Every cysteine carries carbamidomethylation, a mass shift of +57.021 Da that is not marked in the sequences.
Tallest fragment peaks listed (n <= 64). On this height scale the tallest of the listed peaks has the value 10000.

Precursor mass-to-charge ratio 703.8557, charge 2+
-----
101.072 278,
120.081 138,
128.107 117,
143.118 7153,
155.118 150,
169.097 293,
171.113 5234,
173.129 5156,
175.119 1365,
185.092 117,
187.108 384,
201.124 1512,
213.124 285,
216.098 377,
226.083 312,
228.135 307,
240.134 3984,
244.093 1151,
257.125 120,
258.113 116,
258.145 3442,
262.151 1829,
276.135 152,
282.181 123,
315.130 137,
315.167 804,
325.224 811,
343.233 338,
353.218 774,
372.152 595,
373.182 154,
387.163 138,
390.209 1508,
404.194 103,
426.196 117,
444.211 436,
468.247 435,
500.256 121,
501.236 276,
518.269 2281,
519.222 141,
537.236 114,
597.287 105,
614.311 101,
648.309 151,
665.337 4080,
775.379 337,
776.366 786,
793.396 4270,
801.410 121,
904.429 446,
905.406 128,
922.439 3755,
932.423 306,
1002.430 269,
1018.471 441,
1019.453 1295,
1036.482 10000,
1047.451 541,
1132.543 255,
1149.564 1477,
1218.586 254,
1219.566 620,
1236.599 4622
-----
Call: AVSINEQFQQSR, probability 99%
Modifications: none | Chemical formula: C59H95N19O21 | Monoisotopic mass: 1405.6950 Da | Precursor mass error: +1.3 ppm | Intensity explained: 95% | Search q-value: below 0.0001 | Order not shown by the fragments: A1-V2
Fragment annotation:
Imm-Q	101.07
Imm-F	120.08
a2	143.12
internal VS-H2O	169.10
b2	171.11
internal SI-CO	173.13
y1	175.12
internal VS	187.11
internal SI	201.12
internal QS	216.10
internal NE-H2O	226.08
internal IN	228.14
b3-H2O	240.13
internal NE	244.09
internal QQ	257.13
b3	258.15
y2	262.15
internal QF	276.14
internal SIN	315.17
b4-H2O	353.22
internal NEQ	372.15
y3-NH3	373.18
y3	390.21
internal QFQ	404.19
internal SINE	444.21
b5-NH3	468.25
y4-H2O	500.26
y4	518.27
internal NEQF	519.22
b6-NH3	597.29
b6	614.31
y5-NH3	648.31
y5	665.34
y6-H2O	775.38
y6-NH3	776.37
y6	793.40
y7-H2O	904.43
y7-NH3	905.41
y7	922.44
y8-H2O	1018.47
y8-NH3	1019.45
y8	1036.48
y9-NH3	1132.54
y9	1149.56
y10-H2O	1218.59
y10-NH3	1219.57
y10	1236.60

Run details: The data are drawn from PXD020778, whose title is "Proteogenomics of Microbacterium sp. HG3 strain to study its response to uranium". Species: Microbacterium sp. Sample details: strain: HG3. The proteins were cleaved with trypsin. The instrument used was Q Exactive HF.